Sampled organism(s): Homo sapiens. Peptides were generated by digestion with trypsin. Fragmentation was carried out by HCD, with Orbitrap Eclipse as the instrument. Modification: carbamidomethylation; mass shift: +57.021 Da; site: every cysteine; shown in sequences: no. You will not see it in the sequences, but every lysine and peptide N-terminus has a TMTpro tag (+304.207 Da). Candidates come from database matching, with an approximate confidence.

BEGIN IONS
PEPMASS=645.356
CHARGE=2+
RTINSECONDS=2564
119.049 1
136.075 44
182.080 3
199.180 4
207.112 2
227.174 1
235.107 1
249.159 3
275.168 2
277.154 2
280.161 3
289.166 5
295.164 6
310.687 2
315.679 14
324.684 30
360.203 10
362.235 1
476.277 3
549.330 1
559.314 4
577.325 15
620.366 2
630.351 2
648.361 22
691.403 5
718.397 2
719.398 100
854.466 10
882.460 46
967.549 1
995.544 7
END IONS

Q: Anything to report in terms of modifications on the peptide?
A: None.

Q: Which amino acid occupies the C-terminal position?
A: Y = tyrosine.

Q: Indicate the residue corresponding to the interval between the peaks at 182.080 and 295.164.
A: The gap equals 113.084 and corresponds to leucine or isoleucine (L/I), which has a residue mass of 113.084.

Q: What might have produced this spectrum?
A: GNTAAYLLY
Confidence: near certain, 99%

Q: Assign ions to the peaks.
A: [(182.08, "y1+"), (295.16, "y2+"), (362.24, "b1+"), (476.28, "b2+"), (577.33, "b3+"), (648.36, "b4+"), (719.40, "b5+"), (882.46, "b6+"), (995.54, "b7+"), (277.15, "y2-H2O+"), (559.31, "b3-H2O+"), (630.35, "b4-H2O+"), (549.33, "a3+"), (620.37, "a4+"), (691.40, "a5+"), (854.47, "a6+"), (967.55, "a7+"), (199.18, "internal LL-CO"), (207.11, "internal AY-CO"), (227.17, "internal LL"), (235.11, "internal AY"), (136.08, "Y immonium")]

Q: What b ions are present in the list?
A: b1, b2, b3, b4, b5, b6 and b7.

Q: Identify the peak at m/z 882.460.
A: The annotation at m/z 882.460 is b6+, which stands for the first 6 residues (GNTAAY), charge 1+.